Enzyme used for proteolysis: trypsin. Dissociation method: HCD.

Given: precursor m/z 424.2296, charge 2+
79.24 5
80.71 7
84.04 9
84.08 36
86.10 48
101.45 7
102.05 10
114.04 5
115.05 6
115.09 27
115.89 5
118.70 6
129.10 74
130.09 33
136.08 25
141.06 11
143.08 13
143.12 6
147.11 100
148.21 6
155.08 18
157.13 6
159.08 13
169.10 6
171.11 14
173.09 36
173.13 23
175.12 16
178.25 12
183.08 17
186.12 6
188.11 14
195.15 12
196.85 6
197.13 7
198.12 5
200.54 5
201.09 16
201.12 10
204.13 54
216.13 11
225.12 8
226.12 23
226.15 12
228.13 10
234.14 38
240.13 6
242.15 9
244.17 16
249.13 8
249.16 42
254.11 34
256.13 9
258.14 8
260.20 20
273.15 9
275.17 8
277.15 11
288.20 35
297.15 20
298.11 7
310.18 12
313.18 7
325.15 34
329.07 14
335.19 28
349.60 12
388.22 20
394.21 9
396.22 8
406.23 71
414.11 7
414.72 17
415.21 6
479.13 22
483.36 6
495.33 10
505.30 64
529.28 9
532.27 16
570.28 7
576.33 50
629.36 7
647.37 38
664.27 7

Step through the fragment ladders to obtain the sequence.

Neutral precursor mass: 846.445 Da, from m/z 424.2296 at charge 2+.

y-ion ladder, read starting at the C-terminus, from H2O plus a proton (19.018):
y1 147.11: +128.09 = K
y2 234.14: +87.03 = S
y3 335.19: +101.05 = T
y4 406.23: +71.04 = A
y5 505.30: +99.07 = V
y6 576.33: +71.03 = A
y7 647.37: +71.04 = A
From the end of the y ladder to the whole peptide (MH+): 200.08 = perhaps A + E, or C + P (order unknown)

These singly charged ions give only part of the sequence: [gap 200.08]AAVATSK.

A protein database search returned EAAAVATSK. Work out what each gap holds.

200.08 Da is EA, whose residues add up to 200.080.
The peptide's calculated mass is 846.445 Da.

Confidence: 0.99
Assigned peaks:
m/z 147.11: y1
m/z 129.10: y1-H2O
m/z 406.23: y4
m/z 505.30: y5
m/z 576.33: y6
m/z 234.14: y2
m/z 647.37: y7
m/z 173.09: a2
m/z 84.08: K-NH3 immonium
m/z 325.15: b4-H2O
m/z 254.11: b3-H2O
m/z 130.09: y1-NH3
m/z 335.19: y3
m/z 388.22: y4-H2O
m/z 183.08: b2-H2O
m/z 201.09: b2
m/z 216.13: y2-H2O
m/z 102.05: a1
m/z 242.15: int AAV
m/z 84.04: E-H2O immonium
m/z 313.18: int AAAV
m/z 629.36: y7-H2O